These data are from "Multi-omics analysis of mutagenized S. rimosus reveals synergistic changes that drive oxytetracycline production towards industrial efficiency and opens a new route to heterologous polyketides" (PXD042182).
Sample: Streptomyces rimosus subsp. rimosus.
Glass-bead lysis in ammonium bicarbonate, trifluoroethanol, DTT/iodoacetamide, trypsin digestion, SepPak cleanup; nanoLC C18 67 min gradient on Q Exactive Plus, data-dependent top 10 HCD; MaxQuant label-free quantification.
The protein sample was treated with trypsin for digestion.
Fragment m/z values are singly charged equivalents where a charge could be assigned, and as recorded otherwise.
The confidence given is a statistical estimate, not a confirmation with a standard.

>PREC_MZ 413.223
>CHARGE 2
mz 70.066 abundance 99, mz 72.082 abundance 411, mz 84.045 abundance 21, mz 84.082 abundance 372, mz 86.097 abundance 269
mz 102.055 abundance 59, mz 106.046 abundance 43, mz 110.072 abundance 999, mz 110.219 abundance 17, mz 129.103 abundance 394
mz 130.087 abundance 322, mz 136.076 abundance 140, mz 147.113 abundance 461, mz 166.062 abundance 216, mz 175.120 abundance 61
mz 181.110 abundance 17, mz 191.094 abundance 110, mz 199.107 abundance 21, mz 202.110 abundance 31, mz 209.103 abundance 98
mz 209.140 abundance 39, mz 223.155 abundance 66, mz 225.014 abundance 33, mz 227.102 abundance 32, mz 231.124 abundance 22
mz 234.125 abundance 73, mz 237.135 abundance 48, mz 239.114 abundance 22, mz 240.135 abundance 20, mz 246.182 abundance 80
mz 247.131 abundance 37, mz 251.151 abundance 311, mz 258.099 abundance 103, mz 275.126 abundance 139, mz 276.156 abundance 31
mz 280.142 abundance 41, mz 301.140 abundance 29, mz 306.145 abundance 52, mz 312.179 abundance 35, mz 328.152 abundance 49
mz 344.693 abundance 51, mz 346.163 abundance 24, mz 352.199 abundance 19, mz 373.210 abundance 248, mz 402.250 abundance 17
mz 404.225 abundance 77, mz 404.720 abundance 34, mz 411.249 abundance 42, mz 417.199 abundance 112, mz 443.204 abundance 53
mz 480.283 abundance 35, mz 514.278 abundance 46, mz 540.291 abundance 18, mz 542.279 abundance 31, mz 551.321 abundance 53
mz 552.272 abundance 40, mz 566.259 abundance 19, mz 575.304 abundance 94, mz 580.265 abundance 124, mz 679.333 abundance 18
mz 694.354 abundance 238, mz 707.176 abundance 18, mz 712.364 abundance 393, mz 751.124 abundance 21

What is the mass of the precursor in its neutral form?
(m/z − 1.00728) × 2 = 824.431 Da.

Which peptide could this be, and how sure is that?
1. HHAAYVK, 99%

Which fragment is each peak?
imm(V): 72.08
imm(K-NH3): 84.08
imm(H): 110.07
y1-H2O: 129.10
y1-NH3: 130.09
imm(Y): 136.08
y1: 147.11
b4²⁺: 209.10
y2: 246.18
a2: 247.13
b2: 275.13
int(HAA): 280.14
int(AAY): 306.15
b3-H2O: 328.15
y6²⁺: 344.69
b3: 346.16
b4: 417.20
int(HAAY): 443.20
y4: 480.28
y5: 551.32
a5: 552.27
b5: 580.27
b6: 679.33

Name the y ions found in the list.
y1, y2, y4, y5 and y6.

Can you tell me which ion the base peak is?
The signal at m/z 110.072 is annotated imm(H): the immonium ion of histidine.

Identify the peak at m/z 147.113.
You are looking at y1 at m/z 147.113, which corresponds to the last residue (K), charge 1+.